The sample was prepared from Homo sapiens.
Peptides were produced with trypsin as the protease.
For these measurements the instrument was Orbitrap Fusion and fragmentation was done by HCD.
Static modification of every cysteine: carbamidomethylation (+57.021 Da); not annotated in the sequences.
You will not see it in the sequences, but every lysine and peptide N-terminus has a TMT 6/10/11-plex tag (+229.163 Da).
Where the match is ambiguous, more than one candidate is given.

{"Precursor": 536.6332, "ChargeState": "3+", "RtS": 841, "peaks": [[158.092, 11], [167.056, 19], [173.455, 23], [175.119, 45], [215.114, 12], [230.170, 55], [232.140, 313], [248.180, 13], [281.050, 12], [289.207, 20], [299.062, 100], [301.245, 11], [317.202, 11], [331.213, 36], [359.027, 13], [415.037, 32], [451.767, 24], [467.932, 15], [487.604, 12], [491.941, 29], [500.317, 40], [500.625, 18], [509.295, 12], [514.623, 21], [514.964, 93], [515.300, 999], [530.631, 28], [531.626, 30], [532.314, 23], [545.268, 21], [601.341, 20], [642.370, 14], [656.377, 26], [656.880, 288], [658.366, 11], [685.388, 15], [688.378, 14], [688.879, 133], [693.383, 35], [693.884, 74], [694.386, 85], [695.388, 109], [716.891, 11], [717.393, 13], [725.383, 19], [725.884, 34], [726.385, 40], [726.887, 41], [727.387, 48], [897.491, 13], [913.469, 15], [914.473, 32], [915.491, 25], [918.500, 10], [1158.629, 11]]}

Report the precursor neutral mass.
It is 1606.878 Da, since (m/z − 1.00728) × 3 gives that value.

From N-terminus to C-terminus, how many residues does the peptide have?
10 amino acid residues.

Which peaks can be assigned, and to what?
* 175.12 = y(1)
* 232.14 = y(2)
* 545.27 = y(5)
* 451.77 = y(6)++
* 317.20 = b(1)
* 532.31 = b(5)++
* 688.88 = b(8)++
* 717.39 = b(9)++
* 158.09 = y(1)-NH3
* 215.11 = y(2)-NH3
* 642.37 = b(4)-CH4SO
* 289.21 = a(1)
* 515.30 = precursor-CH4SO+++
* 530.63 = precursor-H2O+++
* 230.17 = intact tag

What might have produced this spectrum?
1. SM(ox)LEKPTDGR (0.99)

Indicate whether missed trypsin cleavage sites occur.
Count: 0.

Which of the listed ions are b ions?
b1, b5, b8 and b9.

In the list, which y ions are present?
y1, y2, y5 and y6.

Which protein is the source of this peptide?
Angiotensin-converting enzyme (ACE, P12821), residues 944 to 953.